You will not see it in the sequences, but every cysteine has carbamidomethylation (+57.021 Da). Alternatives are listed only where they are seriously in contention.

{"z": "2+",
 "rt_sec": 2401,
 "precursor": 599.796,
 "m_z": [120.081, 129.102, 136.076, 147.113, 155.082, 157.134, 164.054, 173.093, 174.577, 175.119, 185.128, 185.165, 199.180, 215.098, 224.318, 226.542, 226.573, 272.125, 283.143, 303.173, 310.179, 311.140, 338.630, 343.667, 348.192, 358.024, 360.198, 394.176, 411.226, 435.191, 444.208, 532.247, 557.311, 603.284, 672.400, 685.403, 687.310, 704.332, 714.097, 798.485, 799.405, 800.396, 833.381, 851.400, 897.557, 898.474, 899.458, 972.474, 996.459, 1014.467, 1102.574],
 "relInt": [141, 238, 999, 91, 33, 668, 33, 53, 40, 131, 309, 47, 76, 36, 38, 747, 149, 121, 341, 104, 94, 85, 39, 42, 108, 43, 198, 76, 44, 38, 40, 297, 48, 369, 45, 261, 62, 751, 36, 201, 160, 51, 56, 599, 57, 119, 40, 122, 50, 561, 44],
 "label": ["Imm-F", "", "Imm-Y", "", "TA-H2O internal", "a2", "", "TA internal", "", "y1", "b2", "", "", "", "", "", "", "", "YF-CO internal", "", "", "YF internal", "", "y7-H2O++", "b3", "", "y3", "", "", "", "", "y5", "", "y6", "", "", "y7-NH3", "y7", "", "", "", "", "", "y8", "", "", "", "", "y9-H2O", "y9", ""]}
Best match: AIYFTAGDNAR
Confidence in the match: firm
Modified residues: none | Cleavages seen: 7 of 10 | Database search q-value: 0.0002 | Neutral mass: 1197.577 Da | Order not shown by the fragments: A1-I2, G7-D8, N9-A10

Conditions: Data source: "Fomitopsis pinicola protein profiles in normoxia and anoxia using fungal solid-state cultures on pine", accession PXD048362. Sample: Fomitopsis pinicola. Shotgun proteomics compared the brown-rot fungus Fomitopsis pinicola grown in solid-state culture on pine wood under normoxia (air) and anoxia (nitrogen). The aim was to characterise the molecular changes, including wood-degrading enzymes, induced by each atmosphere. Proteolysis: trypsin. Mass spectrometer: Orbitrap Exploris 480.